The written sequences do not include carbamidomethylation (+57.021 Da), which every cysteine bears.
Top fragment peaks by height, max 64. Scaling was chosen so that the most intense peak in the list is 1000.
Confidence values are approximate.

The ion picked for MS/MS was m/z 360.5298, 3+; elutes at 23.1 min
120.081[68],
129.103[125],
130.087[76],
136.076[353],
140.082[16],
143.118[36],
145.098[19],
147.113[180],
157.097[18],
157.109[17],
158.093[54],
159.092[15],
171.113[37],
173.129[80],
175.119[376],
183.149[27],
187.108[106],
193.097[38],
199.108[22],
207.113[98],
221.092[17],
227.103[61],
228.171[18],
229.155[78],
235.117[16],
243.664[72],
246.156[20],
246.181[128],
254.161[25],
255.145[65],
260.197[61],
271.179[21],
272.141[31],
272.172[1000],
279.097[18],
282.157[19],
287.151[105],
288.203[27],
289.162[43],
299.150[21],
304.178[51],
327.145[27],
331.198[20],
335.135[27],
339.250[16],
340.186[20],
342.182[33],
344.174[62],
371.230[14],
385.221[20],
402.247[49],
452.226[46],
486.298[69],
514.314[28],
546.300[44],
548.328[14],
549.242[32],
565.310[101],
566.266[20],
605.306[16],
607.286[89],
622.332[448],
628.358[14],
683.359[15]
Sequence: FRPLNYNR, 99%
Molecular formula: C49H74N16O12 | Matched intensity: 25% | Bonds covered: 5 of 7 | Neutral mass: 1078.568 Da | Residues the ladder does not order: F1-R2, P3-L4
What each peak is:
m/z 175.119: y1+
m/z 136.076: imm(Y)
m/z 287.151: b2-NH3+
m/z 120.081: imm(F)
m/z 158.093: y1-NH3+
m/z 304.178: b2+
m/z 452.226: y3+
m/z 289.162: y2+
m/z 549.242: y4-NH3+
m/z 514.314: b4+
m/z 566.266: y4+
m/z 157.109: y1-H2O+
m/z 628.358: b5+

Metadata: Source species: Moorella thermoacetica ATCC 39073. Recorded for this sample: strain: ATCC 39073. Digest: trypsin. Setup: Orbitrap Fusion Lumos, HCD.